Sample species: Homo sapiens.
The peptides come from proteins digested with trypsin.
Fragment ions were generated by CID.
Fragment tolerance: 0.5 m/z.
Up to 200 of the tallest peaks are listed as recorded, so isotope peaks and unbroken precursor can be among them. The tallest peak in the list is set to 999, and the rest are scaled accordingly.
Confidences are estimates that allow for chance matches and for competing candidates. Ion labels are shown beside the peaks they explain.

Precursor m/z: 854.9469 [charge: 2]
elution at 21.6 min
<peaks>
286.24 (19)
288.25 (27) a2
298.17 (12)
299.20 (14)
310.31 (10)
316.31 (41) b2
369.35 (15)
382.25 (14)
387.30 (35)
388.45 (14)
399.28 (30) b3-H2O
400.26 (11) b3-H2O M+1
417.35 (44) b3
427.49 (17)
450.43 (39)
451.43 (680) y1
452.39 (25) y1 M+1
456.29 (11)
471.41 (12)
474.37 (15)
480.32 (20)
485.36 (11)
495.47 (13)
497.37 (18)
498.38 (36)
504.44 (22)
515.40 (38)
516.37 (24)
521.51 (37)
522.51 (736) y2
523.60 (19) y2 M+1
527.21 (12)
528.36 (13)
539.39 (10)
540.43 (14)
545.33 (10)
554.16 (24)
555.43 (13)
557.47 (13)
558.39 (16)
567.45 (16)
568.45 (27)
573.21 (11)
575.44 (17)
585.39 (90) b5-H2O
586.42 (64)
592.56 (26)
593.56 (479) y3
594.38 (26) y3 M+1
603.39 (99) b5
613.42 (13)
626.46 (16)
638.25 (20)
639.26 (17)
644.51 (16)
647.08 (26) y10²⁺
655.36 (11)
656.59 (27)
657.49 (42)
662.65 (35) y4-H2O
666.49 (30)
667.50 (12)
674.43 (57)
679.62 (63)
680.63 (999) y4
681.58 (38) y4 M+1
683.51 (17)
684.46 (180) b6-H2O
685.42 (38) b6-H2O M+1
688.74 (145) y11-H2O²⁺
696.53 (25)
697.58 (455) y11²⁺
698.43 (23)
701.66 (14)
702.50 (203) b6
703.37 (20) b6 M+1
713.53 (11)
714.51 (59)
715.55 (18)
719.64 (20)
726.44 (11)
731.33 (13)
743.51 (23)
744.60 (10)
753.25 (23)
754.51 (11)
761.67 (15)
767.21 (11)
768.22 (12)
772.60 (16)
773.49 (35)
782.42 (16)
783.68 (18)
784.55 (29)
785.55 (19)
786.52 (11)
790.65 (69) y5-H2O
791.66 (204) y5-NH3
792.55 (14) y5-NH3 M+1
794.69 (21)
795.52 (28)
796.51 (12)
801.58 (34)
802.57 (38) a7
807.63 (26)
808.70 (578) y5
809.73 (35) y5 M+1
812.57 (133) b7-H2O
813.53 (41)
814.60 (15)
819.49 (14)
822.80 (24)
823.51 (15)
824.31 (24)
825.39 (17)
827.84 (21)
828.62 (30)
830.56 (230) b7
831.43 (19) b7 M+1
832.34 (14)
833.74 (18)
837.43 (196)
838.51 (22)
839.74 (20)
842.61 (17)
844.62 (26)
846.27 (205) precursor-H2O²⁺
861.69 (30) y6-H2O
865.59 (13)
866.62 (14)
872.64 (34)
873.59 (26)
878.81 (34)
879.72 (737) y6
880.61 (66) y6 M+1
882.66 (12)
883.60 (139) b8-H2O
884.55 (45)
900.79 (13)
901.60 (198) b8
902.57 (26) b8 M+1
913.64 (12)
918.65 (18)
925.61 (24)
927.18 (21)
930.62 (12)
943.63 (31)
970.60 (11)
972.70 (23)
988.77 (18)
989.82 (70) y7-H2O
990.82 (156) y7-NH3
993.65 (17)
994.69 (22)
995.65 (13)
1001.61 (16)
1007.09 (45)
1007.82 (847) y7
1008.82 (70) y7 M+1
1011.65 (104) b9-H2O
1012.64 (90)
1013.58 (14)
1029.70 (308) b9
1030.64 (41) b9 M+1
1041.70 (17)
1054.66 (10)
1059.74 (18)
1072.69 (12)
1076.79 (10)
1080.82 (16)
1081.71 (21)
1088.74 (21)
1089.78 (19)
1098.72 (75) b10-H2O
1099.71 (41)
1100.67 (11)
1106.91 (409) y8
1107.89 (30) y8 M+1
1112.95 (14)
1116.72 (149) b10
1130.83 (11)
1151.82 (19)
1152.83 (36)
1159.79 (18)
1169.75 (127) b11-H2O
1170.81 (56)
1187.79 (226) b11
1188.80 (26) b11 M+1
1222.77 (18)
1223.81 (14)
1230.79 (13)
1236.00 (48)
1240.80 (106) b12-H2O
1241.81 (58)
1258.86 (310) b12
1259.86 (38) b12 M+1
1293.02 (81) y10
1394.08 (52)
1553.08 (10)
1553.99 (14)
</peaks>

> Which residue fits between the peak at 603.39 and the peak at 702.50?
Spacing 99.11 -> valine (V), residue mass 99.07.

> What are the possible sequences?
WETGEVQAQSAAK(tmtpro)
Match probability: 0.99

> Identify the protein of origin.
Lymphocyte-specific protein 1 (LSP1, P33241), residues 267 to 279.

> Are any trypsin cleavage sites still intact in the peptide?
No missed cleavages.

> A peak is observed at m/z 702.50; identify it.
Ion b6 is the peak at m/z 702.50: the first 6 residues (WETGEV), charge 1+.